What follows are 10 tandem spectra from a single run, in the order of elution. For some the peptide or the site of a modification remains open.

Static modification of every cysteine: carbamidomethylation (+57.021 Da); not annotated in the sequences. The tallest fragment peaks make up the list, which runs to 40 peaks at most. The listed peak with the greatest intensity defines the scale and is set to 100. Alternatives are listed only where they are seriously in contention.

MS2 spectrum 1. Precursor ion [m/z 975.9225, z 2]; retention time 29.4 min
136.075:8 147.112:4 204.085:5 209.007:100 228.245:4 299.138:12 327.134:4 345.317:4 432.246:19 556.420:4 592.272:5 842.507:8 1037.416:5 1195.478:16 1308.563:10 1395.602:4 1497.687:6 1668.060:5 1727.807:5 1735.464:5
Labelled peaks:
ion	m/z
Imm-Y	136.075
y1	147.112
a2	299.138
b2	327.134
y4	432.246
y5	592.272
y9	1037.416
y11	1195.478
y12	1308.563
y13	1395.602
Top hit: YYQTSLGTNDDTCPSTK
Confidence: 0.99
Theoretical neutral mass: 1949.8313 Da
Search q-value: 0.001
Order not shown by the fragments: Q3-T4, G7-T8, N9-T12, P14-T16

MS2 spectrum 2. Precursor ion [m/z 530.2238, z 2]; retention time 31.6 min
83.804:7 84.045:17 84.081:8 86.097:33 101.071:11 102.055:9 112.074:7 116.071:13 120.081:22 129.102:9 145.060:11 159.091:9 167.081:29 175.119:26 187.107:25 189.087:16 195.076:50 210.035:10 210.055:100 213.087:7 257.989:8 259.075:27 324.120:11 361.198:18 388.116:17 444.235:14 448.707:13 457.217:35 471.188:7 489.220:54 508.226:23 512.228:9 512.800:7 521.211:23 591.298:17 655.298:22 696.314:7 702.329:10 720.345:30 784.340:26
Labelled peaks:
ion	m/z
Imm-E-H2O	84.045
a1	101.071
Imm-E	102.055
Imm-F	120.081
Imm-W	159.091
y1	175.119
b2-NH3	259.075
y2	361.198
b3-NH3	388.116
y3-CH4SO	444.235
y3	508.226
precursor-H2O++	521.211
y4-CH4SO	591.298
y4	655.298
y5-CH4SO	720.345
y5	784.340
Top hit: QM[Oxidation]EFM[Oxidation]WR
Confidence: 0.99
Theoretical neutral mass: 1058.4314 Da
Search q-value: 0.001
Order not shown by the fragments: Q1-M2

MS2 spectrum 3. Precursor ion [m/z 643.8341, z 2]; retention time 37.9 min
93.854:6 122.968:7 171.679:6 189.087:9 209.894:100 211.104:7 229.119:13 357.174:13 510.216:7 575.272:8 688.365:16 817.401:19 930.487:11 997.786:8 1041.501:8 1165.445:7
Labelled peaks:
ion	m/z
b2-H2O	211.104
b2	229.119
b3	357.174
y5	575.272
y6	688.365
y7	817.401
y8	930.487
b9	1041.501
Top hit: IDQLEIDDVAR
Confidence: 0.99
Theoretical neutral mass: 1285.6514 Da
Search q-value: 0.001
Order not shown by the fragments: I1-D2, D7-V9, A10-R11

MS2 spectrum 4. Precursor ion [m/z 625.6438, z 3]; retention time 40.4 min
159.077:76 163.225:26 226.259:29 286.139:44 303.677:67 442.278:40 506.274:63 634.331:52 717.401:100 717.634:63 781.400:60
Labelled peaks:
ion	m/z
a2	159.077
y4-CH4SO	442.278
y4	506.274
y5	634.331
y6-CH4SO	717.401
y6	781.400
Top hit: DANNIHSLTQFQAM[Oxidation]LR
Confidence: 0.60
Other contenders: none of these - 0.40

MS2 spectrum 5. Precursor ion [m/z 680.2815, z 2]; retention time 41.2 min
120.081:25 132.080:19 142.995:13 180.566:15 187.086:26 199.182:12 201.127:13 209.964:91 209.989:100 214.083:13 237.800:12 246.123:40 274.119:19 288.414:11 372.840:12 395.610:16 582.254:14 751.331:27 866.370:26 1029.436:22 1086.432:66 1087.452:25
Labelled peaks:
ion	m/z
a2	246.123
b2	274.119
y6	751.331
y7	866.370
y8	1029.436
y9	1086.432
Top hit: SWGYDWESSSR
Confidence: 0.90
Theoretical neutral mass: 1358.5527 Da
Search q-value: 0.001
Order not shown by the fragments: S1-W2, W6-R11

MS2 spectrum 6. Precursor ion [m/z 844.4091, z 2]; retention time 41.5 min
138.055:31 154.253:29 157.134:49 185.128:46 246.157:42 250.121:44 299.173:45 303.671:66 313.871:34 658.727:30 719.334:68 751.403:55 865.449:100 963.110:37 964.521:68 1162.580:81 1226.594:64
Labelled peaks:
ion	m/z
a2	157.134
b2	185.128
y2	246.157
b3	299.173
y7	751.403
y8	865.449
y9	964.521
y11-CH4SO	1162.580
y11	1226.594
Top hit: AINYDM[Oxidation]VNSFTAVAR
Confidence: 0.99
Theoretical neutral mass: 1686.8036 Da
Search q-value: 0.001
Order not shown by the fragments: A1-I2, D5-M6, S9-V13, A14-R15

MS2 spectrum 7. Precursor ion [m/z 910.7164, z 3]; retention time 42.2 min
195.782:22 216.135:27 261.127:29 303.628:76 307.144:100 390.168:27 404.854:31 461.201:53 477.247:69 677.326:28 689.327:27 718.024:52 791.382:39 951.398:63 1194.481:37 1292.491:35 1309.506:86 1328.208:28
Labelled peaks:
ion	m/z
y2	307.144
int(APYE)	461.201
y4	477.247
y6	677.326
y8	951.398
y10	1194.481
y11-NH3	1292.491
y11	1309.506
Top hit: GITDETCAPYEAIDNECNAEGICK
Confidence: 0.90
Theoretical neutral mass: 2729.1255 Da
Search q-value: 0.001
Order not shown by the fragments: G1-I13, N15-E16, C17-N18, A19-E20, G21-I22, C23-K24

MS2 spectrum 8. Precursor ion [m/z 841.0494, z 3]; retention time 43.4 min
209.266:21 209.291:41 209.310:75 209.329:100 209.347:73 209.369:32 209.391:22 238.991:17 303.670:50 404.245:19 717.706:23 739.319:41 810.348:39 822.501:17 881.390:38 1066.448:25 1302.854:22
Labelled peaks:
ion	m/z
y6	739.319
y7	810.348
y8	881.390
Top hit: NAMSQQIGLYEGYNAAAGEDYQK
Confidence: 0.60
Other contenders: none of these - 0.40

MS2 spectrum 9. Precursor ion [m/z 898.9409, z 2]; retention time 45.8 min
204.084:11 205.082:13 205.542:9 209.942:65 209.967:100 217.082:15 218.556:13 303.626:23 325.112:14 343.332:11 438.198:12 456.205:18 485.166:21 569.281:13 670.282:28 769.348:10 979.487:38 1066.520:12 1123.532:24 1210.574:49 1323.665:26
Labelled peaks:
ion	m/z
b5-H2O	456.205
b6-H2O	569.281
y5	670.282
y6	769.348
y8	979.487
y9	1066.520
y10	1123.532
y11	1210.574
y12	1323.665
Top hit: GSLSEISGSPLVNDMYK
Confidence: 0.90
Theoretical neutral mass: 1795.8662 Da
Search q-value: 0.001
Order not shown by the fragments: G1-E5, P10-L11, N13-K17

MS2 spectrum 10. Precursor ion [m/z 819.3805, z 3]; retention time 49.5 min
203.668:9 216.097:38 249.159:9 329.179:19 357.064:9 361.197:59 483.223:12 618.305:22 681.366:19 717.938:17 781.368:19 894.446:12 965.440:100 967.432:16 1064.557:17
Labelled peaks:
ion	m/z
b2	216.097
b3	329.179
y2	361.197
y7++	483.223
y7	965.440
Top hit: SQLPSEYIDEDTLPTQYDWR
Confidence: 0.60
Other contenders: none of these - 0.40

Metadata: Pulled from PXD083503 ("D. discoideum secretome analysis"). The biological source of the sample is Dictyostelium discoideum. Sample details: material: culture supernatant (secretome); treatment: starvation; time: 6 h; medium: phosphate buffer-sorbitol with 100 µM CaCl2. Proteins were cut into peptides with trypsin. The measurements were made on Q Exactive.